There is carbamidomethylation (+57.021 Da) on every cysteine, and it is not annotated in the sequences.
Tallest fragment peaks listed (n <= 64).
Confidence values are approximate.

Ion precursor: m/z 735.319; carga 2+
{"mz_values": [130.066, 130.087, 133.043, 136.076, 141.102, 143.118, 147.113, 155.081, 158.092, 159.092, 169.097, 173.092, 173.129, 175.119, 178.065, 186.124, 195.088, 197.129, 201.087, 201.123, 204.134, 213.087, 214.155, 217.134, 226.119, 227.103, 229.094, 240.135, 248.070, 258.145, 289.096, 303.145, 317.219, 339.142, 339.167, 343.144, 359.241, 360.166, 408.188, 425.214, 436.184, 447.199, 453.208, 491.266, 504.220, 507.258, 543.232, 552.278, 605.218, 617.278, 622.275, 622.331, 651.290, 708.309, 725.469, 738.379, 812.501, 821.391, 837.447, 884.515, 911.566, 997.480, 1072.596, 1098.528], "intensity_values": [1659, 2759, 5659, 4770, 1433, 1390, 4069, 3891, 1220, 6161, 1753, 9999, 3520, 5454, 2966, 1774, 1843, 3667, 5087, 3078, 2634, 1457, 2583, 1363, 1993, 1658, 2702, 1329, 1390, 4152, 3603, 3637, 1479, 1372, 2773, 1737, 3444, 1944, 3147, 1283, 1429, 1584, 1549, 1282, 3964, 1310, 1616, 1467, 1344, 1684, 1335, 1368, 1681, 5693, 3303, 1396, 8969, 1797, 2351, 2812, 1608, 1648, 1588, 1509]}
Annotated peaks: 303.15 is y2, 360.17 is y3, 447.20 is y4, 504.22 is y5, 651.29 is y6, 708.31 is y7, 821.39 is y8, 201.12 is b2, 343.14 is b3-H2O, 173.13 is a2, 133.04 is imm C(cam)
Proposed sequence: LSCQCLGFGSGHF
Certainty: high, 99%
Monoisotopic mass: 1468.6228 Da | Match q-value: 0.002 | Source protein: Fibronectin (FN1, Q28377) | Position in protein: 2322-2334

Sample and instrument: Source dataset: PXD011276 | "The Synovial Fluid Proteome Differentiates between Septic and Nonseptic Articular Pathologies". The sample comes from Equus caballus. The study profiles the equine synovial fluid proteome to find protein markers that separate septic from non-septic joint disease, and osteoarthritis from osteochondrosis. Synovial fluid from clinically diagnosed horses and from healthy abattoir joints was compared by label-free quantitative proteomics. The runs here cover the healthy, osteoarthritis and osteochondrosis groups. Protease used: trypsin. Instrument of acquisition: Q Exactive.